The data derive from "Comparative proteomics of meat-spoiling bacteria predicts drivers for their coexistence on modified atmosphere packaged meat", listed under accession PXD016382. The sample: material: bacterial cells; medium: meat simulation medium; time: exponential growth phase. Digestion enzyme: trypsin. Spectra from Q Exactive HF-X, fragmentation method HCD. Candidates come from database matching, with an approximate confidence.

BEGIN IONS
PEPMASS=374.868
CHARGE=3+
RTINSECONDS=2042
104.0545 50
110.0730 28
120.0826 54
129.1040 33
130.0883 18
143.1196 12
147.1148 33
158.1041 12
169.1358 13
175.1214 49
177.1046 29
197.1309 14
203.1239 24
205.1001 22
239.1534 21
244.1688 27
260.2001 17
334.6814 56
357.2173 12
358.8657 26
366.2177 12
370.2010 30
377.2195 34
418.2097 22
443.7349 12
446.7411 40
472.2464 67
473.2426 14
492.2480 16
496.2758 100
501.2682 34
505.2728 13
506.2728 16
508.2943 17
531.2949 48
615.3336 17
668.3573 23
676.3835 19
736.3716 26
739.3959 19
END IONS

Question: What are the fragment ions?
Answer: 496.2758 -> y8²⁺, 120.0826 -> immonium F, 104.0545 -> immonium M, 175.1214 -> y1, 446.7411 -> y7²⁺, 377.2195 -> y3, 736.3716 -> y6, 203.1239 -> a2, 492.2480 -> y4

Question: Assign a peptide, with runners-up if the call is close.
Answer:
* MVRPFDTTR 99%

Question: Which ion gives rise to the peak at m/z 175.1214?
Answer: The ion at m/z 175.1214 is y1, corresponding to the last residue (R), charge 1+.